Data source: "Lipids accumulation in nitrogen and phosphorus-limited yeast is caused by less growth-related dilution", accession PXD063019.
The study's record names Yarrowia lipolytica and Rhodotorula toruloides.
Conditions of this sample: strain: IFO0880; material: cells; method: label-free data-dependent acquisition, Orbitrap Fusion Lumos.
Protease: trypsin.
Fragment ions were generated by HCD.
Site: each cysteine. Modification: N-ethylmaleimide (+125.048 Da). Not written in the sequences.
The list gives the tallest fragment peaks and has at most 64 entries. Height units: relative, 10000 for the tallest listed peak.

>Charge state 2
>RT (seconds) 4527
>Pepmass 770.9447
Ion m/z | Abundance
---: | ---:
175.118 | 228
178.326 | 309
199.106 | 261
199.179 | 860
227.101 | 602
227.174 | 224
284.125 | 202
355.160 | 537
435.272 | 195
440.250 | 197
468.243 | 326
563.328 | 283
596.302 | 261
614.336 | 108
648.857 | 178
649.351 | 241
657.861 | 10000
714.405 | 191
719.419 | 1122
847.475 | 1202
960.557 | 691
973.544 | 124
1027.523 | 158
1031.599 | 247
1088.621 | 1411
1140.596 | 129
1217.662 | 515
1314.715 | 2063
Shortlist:
1. IIPEGALQGVQFIR: 99%
Molecular formula: C71H117N19O19
Error: -1.6 ppm
Observed mass: 1539.875 Da
What each peak is: 175.118 (y1), 435.272 (y3), 563.328 (y4), 719.419 (y6), 847.475 (y7), 960.557 (y8), 1031.599 (y9), 1088.621 (y10), 1217.662 (y11), 1314.715 (y12), 657.861 (y12(2+)), 714.405 (y13(2+)), 227.174 (b2), 648.857 (y12-H2O(2+)), 649.351 (y12-NH3(2+)), 199.179 (a2), 199.106 (int. PE-CO), 227.101 (int. PE), 284.125 (int. PEG), 355.160 (int. PEGA), 468.243 (int. PEGAL), 596.302 (int. PEGALQ)